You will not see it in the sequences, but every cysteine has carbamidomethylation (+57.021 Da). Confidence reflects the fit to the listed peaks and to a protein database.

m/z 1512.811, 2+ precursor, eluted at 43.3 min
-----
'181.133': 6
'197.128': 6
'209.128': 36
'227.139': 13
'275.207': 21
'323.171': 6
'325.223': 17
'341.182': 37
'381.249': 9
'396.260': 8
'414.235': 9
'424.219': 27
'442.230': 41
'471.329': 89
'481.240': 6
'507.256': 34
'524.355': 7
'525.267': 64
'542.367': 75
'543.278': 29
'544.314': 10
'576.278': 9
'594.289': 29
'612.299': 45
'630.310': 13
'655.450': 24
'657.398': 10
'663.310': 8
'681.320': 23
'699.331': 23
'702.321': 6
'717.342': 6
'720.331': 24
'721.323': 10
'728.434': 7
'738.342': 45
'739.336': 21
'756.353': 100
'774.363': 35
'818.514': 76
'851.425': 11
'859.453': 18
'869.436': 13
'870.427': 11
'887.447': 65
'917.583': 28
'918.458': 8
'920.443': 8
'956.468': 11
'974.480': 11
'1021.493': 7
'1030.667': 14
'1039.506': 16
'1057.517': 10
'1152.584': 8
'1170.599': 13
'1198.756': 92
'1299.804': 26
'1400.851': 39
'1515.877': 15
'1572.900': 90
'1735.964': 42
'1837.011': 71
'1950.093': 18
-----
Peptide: (ac)-LANTTSSGISTITYGDTTPALVYIAPVKK (confidence 90%)
Formula: C136H222N32O45
Calculated monoisotopic mass: 3023.6067 Da
Bonds covered: 24 of 28
Peak labels: 197.13 = internal PV, 209.13 = b2-H2O, 227.14 = b2, 275.21 = y2, 323.17 = b3-H2O, 325.22 = internal PVK, 341.18 = b3, 381.25 = internal PALV, 396.26 = internal APVK, 414.24 = a4, 424.22 = b4-H2O, 442.23 = b4, 471.33 = y4, 525.27 = b5-H2O, 542.37 = y5, 543.28 = b5, 544.31 = internal PALVY, 612.30 = b6-H2O, 630.31 = b6, 655.45 = y6, 657.40 = internal PALVYI, 699.33 = b7-H2O, 717.34 = b7, 756.35 = b8-H2O, 774.36 = b8, 818.51 = y7, 859.45 = a9, 869.44 = b9-H2O, 870.43 = b9-NH3, 887.45 = b9, 917.58 = y8, 956.47 = b10-H2O, 974.48 = b10, 1030.67 = y9, 1057.52 = b11-H2O, 1170.60 = b12-H2O, 1198.76 = y11, 1299.80 = y12, 1400.85 = y13, 1515.88 = y14, 1572.90 = y15, 1735.96 = y16, 1837.01 = y17, 1950.09 = y18

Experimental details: Species: Flavobacterium johnsoniae UW101. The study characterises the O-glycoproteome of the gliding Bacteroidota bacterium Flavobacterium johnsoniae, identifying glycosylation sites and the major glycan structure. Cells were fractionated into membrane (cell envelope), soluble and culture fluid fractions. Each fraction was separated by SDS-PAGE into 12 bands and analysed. The sample: strain: UW101; extract: SDS-PAGE gel bands, trypsin digest. Enzyme used for proteolysis: trypsin. Mass spectrometer used: Orbitrap Fusion Lumos.